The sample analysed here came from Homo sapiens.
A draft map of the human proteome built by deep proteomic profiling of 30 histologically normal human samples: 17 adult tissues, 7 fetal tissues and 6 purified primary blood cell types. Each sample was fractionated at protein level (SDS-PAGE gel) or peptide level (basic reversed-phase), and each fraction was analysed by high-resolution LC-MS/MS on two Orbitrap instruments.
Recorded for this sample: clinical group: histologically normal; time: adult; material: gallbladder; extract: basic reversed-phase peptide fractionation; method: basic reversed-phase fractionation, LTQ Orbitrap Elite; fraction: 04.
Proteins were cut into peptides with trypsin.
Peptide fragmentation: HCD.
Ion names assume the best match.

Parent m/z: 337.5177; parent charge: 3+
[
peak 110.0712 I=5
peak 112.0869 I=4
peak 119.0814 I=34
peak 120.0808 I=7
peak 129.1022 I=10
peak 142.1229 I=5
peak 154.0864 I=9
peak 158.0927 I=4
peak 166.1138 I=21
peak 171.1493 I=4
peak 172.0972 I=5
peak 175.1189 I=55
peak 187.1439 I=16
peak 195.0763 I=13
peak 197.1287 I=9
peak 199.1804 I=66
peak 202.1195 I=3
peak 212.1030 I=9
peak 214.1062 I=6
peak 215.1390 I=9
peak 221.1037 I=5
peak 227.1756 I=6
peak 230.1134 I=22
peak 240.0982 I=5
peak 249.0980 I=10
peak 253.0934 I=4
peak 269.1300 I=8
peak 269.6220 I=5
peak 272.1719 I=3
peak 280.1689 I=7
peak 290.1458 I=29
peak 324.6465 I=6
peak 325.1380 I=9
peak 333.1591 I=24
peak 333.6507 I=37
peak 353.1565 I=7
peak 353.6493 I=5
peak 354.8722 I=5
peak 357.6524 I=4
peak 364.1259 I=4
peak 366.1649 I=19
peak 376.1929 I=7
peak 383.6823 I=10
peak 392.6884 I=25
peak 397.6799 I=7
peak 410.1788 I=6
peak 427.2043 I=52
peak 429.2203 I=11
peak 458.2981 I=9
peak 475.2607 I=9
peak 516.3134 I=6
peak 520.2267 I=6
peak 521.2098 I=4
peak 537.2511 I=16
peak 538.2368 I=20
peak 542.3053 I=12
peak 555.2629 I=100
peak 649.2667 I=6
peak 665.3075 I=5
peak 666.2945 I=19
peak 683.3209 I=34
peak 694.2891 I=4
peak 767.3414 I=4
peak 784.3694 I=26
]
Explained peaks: {"175.1189": "y1 +R", "290.1458": "y2 +D", "427.2043": "y3 +H", "214.1062": "y3 2+", "555.2629": "y4 +Q", "683.3209": "y5 +Q", "784.3694": "y6 +T", "392.6884": "y6 2+", "227.1756": "b2 +LI", "158.0927": "y1-NH3", "410.1788": "y3-NH3", "537.2511": "y4-H2O", "538.2368": "y4-NH3", "269.1300": "y4-H2O 2+", "269.6220": "y4-NH3 2+", "665.3075": "y5-H2O", "666.2945": "y5-NH3", "333.1591": "y5-H2O 2+", "333.6507": "y5-NH3 2+", "767.3414": "y6-NH3", "383.6823": "y6-H2O 2+", "199.1804": "a2", "187.1439": "internal IT-CO", "197.1287": "internal IT-H2O", "202.1195": "internal TQ-CO", "212.1030": "internal TQ-H2O", "215.1390": "internal IT", "230.1134": "internal TQ", "253.0934": "internal HD", "110.0712": "imm(H)", "112.0869": "imm(R-NH3)"}
Candidate: LITQQHDR
ID confidence: 99%
Elemental formula: C42H71N15O14
Calculated monoisotopic mass: 1009.5305 Da
Precursor error: +0.8 ppm
Bonds covered: 6 of 7
Protein's organism: Homo sapiens